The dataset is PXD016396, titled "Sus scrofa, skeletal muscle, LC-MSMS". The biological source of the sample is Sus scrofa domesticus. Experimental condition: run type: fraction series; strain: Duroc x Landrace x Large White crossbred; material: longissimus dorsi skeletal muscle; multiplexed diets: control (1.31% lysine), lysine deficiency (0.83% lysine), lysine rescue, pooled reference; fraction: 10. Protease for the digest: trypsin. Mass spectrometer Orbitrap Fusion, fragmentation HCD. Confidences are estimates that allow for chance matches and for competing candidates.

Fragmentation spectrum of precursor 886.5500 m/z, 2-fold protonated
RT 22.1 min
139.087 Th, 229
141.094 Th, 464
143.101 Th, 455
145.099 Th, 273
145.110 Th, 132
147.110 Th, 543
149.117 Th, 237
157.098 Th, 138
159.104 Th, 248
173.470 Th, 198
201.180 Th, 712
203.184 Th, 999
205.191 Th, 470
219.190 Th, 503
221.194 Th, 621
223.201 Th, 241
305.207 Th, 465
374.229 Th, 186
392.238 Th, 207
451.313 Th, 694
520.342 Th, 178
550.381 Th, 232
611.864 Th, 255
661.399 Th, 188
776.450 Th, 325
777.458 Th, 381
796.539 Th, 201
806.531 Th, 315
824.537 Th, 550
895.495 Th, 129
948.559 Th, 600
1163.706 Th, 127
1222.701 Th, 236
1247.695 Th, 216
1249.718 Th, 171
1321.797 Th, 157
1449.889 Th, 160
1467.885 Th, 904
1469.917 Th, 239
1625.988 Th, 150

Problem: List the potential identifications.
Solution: {"(+304.21)-SK(+304.21)PTAEVK(+304.21)": 0.95}

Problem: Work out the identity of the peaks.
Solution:
m/z 305.207: tag ion
m/z 392.238: b1+
m/z 451.313: y1+
m/z 550.381: y2+
m/z 611.864: b6++
m/z 661.399: b7++
m/z 796.539: a2+
m/z 806.531: b2-H2O+
m/z 824.537: b2+
m/z 948.559: y6+
m/z 1222.701: b6+
m/z 1321.797: b7+

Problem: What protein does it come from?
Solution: Titin (A0A480SN35), residues 27174 to 27181; it is shared, with other genes numbering 18.

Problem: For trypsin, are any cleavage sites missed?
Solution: Missed sites: 0.

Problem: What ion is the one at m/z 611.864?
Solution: The ion at m/z 611.864 is b6++, corresponding to the first 6 residues (SKPTAE), charge 2+.